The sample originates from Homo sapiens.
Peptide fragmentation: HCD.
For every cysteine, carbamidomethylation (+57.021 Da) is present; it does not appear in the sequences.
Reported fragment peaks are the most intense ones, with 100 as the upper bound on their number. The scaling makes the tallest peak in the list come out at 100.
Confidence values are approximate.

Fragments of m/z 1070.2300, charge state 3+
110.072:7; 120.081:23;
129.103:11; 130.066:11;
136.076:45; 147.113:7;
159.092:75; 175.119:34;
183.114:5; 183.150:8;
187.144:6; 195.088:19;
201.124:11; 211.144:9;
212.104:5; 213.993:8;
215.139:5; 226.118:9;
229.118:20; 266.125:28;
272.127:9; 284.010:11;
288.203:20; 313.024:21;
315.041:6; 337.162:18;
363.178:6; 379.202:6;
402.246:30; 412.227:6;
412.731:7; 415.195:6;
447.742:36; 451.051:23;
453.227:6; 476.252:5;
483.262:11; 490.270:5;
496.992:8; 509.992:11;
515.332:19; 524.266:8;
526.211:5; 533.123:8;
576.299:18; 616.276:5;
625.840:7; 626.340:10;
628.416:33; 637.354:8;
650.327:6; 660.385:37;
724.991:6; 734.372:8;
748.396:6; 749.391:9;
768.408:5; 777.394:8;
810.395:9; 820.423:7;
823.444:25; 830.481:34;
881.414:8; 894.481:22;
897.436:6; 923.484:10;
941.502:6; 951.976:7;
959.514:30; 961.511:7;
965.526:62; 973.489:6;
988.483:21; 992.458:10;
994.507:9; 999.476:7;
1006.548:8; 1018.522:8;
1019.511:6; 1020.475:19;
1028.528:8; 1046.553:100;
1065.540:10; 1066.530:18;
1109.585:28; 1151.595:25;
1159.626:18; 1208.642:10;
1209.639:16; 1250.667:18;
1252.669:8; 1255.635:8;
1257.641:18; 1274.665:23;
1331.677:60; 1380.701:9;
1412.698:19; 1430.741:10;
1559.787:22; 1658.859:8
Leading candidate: (carb)-LSRGHAAPILYAAWVEVGDISESDLLNLR
ID confidence: secure
Calculated monoisotopic mass: 3207.6677 Da
Mass error: +0.2 ppm
Cleavages seen: 14 of 28
Protein match: Transketolase-like protein 2 (TKTL2, Q9H0I9)
Location: 74-102
Neutral mass: 3207.668 Da
Peak annotations:
110.07: H immonium
129.10: a1
136.08: Y immonium
159.09: W immonium
175.12: y1
183.11: internal IS-H2O
183.15: internal PI-CO
195.09: internal GH
201.12: internal IS
211.14: internal PI
226.12: b2-H2O
229.12: internal VE
266.13: internal GHA
288.20: y2
337.16: internal GHAA
402.25: y3
415.20: internal WVE
515.33: y4
576.30: b5-H2O
628.42: y5
830.48: y7
941.50: y8-H2O
959.51: y8
1028.53: y9-H2O
1046.55: y9
1066.53: y19-H2O++
1159.63: y10
1257.64: y11-NH3
1274.67: y11
1331.68: y12
1430.74: y13
1559.79: y14
1658.86: y15